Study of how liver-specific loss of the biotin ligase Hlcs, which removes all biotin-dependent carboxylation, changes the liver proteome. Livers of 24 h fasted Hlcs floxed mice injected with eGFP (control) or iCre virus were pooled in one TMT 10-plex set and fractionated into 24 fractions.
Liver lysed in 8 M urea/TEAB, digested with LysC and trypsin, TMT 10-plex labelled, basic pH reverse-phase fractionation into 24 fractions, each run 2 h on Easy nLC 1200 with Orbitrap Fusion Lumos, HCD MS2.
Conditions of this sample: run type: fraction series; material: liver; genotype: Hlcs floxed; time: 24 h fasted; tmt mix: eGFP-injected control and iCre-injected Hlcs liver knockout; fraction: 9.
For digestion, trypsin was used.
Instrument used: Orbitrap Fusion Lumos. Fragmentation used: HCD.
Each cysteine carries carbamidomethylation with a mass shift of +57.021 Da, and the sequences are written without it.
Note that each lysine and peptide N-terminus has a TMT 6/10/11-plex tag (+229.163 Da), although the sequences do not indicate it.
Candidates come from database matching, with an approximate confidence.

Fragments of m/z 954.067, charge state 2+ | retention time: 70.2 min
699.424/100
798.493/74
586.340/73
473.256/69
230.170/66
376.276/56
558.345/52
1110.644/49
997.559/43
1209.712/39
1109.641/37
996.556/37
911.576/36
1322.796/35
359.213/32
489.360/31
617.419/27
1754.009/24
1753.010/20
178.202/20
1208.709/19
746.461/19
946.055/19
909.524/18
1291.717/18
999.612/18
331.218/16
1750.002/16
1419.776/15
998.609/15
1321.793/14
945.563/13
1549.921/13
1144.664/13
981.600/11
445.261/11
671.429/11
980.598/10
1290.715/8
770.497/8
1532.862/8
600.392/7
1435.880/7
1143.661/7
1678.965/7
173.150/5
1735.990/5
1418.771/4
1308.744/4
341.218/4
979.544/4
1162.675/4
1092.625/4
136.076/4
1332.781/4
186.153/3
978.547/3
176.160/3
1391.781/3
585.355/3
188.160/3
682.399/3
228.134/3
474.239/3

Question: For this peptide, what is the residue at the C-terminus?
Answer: Lysine, symbol K.

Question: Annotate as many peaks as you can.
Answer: y1 +K (376.276) | y2 +L (489.360) | y3 +Q (617.419) | y4 +E (746.461) | y5 +Y (909.524) | y6 +S (996.556) | y7 +L (1109.641) | y8 +V (1208.709) | y9 +L (1321.793) | b1 +E (359.213) | b2 +N (473.256) | b3 +I (586.340) | b4 +L (699.424) | b5 +V (798.493) | b6 +L (911.576) | b7 +S (998.609) | b9 +YE (1290.715) | b10 +Q (1418.771) | y3-NH3 (600.392) | y6-H2O (978.547) | b4-NH3 (682.399) | b7-H2O (980.598) | b8-H2O (1143.661) | a1 (331.218) | a2 (445.261) | a3 (558.345) | a4 (671.429) | a5 (770.497) | parent-NH3(2+) (945.563) | int NI (228.134) | int NIL (341.218) | Y immonium (136.076) | cleaved tag (230.170) | b7-H2O iso1 (981.600) | y6 iso1 (997.559) | b7 iso1 (999.612) | y7 iso1 (1110.644)

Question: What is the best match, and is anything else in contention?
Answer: ENILVLSYEQLK - 0.99

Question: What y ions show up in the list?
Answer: y1, y2, y3, y4, y5, y6, y7, y8 and y9.